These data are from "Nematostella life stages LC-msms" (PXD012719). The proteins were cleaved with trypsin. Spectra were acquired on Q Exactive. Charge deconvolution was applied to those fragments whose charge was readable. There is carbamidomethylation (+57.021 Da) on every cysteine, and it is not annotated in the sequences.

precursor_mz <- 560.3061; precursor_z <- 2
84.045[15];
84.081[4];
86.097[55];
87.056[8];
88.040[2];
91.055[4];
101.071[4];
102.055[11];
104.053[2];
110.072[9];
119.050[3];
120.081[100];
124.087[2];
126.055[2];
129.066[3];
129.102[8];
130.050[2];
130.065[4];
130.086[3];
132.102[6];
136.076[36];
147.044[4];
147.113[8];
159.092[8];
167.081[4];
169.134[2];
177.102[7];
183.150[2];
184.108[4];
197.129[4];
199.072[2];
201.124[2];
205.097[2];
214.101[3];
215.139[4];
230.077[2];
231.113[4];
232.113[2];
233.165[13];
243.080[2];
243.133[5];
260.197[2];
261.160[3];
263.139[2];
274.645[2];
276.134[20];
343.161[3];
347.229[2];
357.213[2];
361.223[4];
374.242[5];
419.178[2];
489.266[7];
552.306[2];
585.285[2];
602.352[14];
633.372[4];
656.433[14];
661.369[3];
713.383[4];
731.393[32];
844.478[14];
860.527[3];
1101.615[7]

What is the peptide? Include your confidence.
AGFIELDNLK
Assignment confidence: 99%

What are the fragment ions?
84.045 -> immonium E-H2O; 84.081 -> immonium K-NH3; 86.097 -> immonium L/I; 87.056 -> immonium N; 88.040 -> immonium D; 101.071 -> a2; 102.055 -> immonium E; 120.081 -> immonium F; 129.066 -> b2; 129.102 -> y1-H2O; 130.086 -> y1-NH3; 147.113 -> y1; 177.102 -> internal GF-CO; 205.097 -> internal GF; 215.139 -> internal IE-CO; 230.077 -> internal DN; 233.165 -> internal FI-CO; 243.133 -> internal IE; 260.197 -> y2; 261.160 -> internal FI; 276.134 -> b3; 343.161 -> internal LDN; 357.213 -> y3-NH3; 374.242 -> y3; 489.266 -> y4; 602.352 -> y5; 713.383 -> y6-H2O; 731.393 -> y6; 844.478 -> y7

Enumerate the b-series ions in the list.
b2 and b3.